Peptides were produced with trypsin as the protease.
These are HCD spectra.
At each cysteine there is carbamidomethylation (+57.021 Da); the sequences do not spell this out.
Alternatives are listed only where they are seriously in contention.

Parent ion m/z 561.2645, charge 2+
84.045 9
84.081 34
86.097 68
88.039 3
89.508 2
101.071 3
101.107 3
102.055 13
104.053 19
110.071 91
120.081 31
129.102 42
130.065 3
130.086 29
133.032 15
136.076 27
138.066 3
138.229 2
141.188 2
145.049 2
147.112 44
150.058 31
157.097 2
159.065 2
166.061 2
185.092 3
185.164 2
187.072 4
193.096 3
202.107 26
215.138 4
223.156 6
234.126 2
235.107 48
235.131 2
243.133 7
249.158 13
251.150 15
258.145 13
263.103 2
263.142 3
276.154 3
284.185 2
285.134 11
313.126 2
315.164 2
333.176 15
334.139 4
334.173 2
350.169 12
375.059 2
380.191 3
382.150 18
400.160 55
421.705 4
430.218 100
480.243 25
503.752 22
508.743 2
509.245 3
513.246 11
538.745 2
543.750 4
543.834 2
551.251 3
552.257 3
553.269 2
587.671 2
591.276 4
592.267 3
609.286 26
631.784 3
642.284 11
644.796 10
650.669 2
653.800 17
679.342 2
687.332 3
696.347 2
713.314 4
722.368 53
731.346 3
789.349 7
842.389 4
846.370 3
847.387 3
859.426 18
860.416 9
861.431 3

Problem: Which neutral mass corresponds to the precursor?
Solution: Multiplying (m/z − 1.00728) by 2 gives a neutral mass of 1120.514 Da.

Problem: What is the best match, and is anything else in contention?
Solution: {"DFHLEFGEK": "confident, 99%"}

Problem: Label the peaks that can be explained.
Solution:
- imm. E-H2O, 84.05
- imm. K-NH3, 84.08
- imm. L/I, 86.10
- a1, 88.04
- imm. K, 101.11
- imm. E, 102.06
- imm. H, 110.07
- imm. F, 120.08
- y1-H2O, 129.10
- y1-NH3, 130.09
- y1, 147.11
- int GE, 187.07
- int LE-CO, 215.14
- int HL-CO, 223.16
- a2, 235.11
- int LE, 243.13
- int HL, 251.15
- y2-H2O, 258.15
- b2, 263.10
- y2, 276.15
- int FH, 285.13
- y3-H2O, 315.16
- y3, 333.18
- int EFG, 334.14
- int HLE, 380.19
- b3-H2O, 382.15
- b3, 400.16
- y7-NH3++, 421.71
- y7++, 430.22
- y4, 480.24
- y8++, 503.75
- b4, 513.25
- precursor-H2O++, 552.26
- y5-H2O, 591.28
- y5-NH3, 592.27
- y5, 609.29
- b5, 642.28
- y6, 722.37
- b6, 789.35
- b7, 846.37
- y7, 859.43

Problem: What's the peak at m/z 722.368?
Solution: That peak, m/z 722.368, is y6: the last 6 residues (LEFGEK), charge 1+.

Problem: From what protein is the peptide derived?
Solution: Ankyrin repeat domain-containing protein 12 (ANKRD12, Q6UB98), residues 611 to 619.

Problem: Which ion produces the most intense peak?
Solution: The annotation at m/z 430.218 is y7++, which stands for the last 7 residues (HLEFGEK), charge 2+.